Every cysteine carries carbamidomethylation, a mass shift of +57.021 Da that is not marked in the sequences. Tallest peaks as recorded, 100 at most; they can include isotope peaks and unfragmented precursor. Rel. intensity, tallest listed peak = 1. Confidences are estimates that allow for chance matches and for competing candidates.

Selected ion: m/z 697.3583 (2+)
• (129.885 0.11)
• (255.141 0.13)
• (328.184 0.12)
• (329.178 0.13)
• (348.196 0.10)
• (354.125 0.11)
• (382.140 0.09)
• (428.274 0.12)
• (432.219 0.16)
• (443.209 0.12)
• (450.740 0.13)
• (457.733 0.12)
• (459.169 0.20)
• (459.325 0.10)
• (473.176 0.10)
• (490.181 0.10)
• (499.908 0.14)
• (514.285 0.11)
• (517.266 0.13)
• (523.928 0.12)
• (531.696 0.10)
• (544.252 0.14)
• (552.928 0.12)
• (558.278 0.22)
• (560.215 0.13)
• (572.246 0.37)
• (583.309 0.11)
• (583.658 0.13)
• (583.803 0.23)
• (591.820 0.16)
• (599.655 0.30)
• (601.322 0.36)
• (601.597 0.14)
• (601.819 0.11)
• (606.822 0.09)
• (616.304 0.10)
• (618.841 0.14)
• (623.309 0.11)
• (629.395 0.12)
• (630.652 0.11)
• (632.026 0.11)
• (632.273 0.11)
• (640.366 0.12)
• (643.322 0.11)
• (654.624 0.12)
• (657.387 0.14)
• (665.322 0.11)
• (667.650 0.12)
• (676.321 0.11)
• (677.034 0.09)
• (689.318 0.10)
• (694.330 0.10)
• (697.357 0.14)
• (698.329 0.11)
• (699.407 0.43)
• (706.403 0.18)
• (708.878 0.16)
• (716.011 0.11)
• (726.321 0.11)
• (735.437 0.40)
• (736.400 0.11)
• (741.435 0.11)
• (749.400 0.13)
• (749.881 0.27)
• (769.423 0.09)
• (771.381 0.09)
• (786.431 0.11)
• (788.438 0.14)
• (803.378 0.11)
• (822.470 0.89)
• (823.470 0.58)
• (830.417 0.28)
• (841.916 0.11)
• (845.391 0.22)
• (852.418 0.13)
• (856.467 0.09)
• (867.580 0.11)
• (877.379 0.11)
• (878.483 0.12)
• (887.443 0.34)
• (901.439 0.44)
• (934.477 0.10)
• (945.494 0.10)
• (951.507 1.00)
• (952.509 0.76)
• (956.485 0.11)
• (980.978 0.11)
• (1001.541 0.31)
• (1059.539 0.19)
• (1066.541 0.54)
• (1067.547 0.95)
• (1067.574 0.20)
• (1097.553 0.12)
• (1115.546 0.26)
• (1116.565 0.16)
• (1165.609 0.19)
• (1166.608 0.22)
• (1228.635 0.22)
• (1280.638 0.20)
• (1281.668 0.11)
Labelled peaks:
- y(7), 735.44
- y(8), 822.47
- y(9), 951.51
- y(10), 1066.54
- y(11), 1165.61
- y(11) 2+, 583.31
- y(12), 1280.64
- b(3), 328.18
- b(4), 443.21
- b(5), 572.25
- b(11), 1115.55
- b(11) 2+, 558.28
- b(12), 1228.64
- y(9)-NH3, 934.48
- b(11)-H2O, 1097.55
- precursor 2+, 697.36
- int(DVDE), 459.17
- y(8) isotope, 823.47
- y(9) isotope, 952.51
- y(11) isotope, 1166.61
Suggested sequence: IDVDESGKITGLF
Estimated confidence: almost certain
Monoisotopic mass: 1392.7137 Da; Error: -8.3 ppm; Cleavages seen: 8 of 12; Precursor neutral mass: 1392.702 Da; Stretches of unproven order: G7-G11

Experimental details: Enzyme: trypsin.